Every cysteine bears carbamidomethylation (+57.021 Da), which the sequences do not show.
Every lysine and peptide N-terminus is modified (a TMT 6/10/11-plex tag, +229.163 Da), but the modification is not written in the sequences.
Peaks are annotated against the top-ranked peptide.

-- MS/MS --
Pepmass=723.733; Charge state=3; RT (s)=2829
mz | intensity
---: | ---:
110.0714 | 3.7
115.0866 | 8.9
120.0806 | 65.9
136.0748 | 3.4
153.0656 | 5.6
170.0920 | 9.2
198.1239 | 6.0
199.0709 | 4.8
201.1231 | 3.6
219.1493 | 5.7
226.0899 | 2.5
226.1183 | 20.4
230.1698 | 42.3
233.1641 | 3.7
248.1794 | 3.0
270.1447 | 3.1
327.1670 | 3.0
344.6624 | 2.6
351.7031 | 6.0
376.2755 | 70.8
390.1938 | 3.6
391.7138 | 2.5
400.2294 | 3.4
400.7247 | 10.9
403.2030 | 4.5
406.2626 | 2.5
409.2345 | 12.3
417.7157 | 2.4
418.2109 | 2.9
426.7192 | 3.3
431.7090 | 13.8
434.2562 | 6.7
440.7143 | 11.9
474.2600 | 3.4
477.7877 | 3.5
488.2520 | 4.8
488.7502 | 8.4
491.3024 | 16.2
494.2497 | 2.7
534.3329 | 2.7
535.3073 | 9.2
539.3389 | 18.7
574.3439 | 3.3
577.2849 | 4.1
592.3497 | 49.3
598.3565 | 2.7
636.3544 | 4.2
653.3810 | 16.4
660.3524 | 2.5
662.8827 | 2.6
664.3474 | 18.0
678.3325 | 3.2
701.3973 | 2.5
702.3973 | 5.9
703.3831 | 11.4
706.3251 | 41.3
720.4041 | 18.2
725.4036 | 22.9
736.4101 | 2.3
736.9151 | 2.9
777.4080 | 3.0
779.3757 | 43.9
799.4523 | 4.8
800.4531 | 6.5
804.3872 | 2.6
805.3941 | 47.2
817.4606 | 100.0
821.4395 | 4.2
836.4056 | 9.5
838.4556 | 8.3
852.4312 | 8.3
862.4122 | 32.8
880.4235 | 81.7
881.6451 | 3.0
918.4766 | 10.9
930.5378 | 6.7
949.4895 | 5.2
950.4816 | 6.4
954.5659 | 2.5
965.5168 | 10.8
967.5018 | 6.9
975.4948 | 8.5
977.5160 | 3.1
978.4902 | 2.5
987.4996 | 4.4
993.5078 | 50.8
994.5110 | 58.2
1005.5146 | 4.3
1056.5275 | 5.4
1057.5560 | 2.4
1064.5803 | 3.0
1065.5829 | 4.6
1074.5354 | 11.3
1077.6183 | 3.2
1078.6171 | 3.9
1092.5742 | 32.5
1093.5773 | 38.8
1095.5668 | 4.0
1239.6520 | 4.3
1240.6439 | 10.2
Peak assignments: 376.28 y1 | 491.30 y2 | 592.35 y3 | 720.40 y4 | 817.46 y5 | 409.23 y5++ | 930.54 y6 | 1077.62 y7 | 434.26 b2 | 535.31 b3 | 664.35 b4 | 779.38 b5 | 880.42 b6 | 993.51 b7 | 1092.57 b8 | 1239.65 b9 | 574.34 y3-H2O | 702.40 y4-H2O | 703.38 y4-NH3 | 351.70 y4-H2O++ | 799.45 y5-H2O | 400.23 y5-H2O++ | 400.72 y5-NH3++ | 862.41 b6-H2O | 975.49 b7-H2O | 406.26 a2 | 636.35 a4 | 852.43 a6 | 965.52 a7 | 1064.58 a8 | 198.12 int(PQ-CO) | 226.12 int(PQ) | 327.17 int(PQT) | 120.08 Imm-F | 230.17 whole tag | 994.51 b7 iso1 | 1078.62 y7 iso1 | 1093.58 b8 iso1
Interpretation: GFTEDTIVFLPQTDK
How sure: confident
Mods: only the fixed ones
Monoisotopic mass: 2168.1771 Da
Intensity explained: 68%
Bonds covered: 13 of 14
Protein: Prostaglandin-H2 D-isomerase (PTGDS, P41222)
Residues: 171-185
Protein's organism: Homo sapiens
Precursor neutral mass: 2168.177 Da
Specificity: one end was not made by the enzyme
Order not shown by the fragments: G1-F2

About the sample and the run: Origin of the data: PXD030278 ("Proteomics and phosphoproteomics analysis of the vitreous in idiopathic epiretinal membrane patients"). This sample is of Homo sapiens origin. The sample: material: vitreous humor. The digestion used trypsin. Fragmentation by HCD; spectra measured on Orbitrap Exploris 480.